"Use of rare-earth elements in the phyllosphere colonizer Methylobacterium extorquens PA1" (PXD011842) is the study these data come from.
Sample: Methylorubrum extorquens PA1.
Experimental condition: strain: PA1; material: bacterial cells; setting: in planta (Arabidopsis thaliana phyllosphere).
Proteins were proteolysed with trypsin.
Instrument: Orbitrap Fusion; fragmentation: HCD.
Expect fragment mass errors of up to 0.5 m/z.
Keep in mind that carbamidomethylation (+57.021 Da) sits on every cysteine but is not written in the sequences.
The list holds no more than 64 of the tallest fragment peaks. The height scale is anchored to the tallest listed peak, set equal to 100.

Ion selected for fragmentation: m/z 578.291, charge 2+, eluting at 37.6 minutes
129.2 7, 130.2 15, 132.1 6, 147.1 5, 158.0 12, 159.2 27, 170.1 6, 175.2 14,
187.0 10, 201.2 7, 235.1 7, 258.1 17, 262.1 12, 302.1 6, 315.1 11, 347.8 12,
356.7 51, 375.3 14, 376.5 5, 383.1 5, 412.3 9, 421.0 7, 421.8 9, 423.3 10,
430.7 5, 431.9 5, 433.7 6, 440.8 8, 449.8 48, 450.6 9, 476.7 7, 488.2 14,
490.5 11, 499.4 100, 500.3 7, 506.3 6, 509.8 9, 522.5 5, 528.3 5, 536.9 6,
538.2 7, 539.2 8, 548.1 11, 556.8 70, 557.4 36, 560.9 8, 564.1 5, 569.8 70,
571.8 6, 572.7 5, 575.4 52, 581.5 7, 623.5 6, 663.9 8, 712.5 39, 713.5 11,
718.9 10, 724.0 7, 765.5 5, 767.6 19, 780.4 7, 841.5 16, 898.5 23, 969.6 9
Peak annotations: 175.2 -> y1, 262.1 -> y2, 375.3 -> y3, 488.2 -> y4, 575.4 -> y5, 712.5 -> y6, 356.7 -> y6(2+), 841.5 -> y7, 898.5 -> y8, 449.8 -> y8(2+), 499.4 -> y9(2+), 159.2 -> b1, 258.1 -> b2, 315.1 -> b3, 347.8 -> y6-H2O(2+), 412.3 -> y7-H2O(2+), 490.5 -> y9-H2O(2+), 713.5 -> y6 iso1
Sequence: [+43.0058]-DVGEHSIISR - likely
Measured neutral mass: 1154.567 Da